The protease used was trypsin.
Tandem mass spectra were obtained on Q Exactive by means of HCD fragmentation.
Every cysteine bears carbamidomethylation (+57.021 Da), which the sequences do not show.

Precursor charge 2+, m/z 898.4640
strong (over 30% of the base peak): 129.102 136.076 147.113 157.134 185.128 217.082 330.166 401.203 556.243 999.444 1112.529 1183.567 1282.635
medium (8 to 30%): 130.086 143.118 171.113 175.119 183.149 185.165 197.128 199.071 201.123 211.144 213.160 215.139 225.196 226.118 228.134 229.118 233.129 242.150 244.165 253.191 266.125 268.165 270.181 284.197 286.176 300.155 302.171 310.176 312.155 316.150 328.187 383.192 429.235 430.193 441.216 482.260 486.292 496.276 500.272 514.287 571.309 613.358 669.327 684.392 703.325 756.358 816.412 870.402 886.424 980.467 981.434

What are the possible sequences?
AITDIVALENSLDMYK (99%)

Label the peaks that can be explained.
y1-18 129.10, y1-17 130.09, immonium Y 136.08, internal-VA-28 143.12, y1 147.11, a2 157.13, internal-VA 171.11, b2 185.13, internal-IV-28 185.17, internal-IT-18 197.13, internal-TD-18 199.07, internal-SL 201.12, internal-IV 213.16, internal-IT 215.14, internal-TD 217.08, internal-DI 229.12, b3-18 268.17, internal-IVA 284.20, b3 286.18, y2 310.18, internal-ITD-18 312.16, internal-SLD 316.15, internal-DIV 328.19, internal-ITD 330.17, b4-18 383.19, b4 401.20, internal-TDIV 429.24, internal-NSLD 430.19, y3 441.22, a5 486.29, b5-18 496.28, b5 514.29, y4 556.24, b6 613.36, y5 669.33, b7 684.39, y6 756.36, y7 870.40, y8-18 981.43, y8 999.44, y9 1112.53, y10 1183.57, y11 1282.64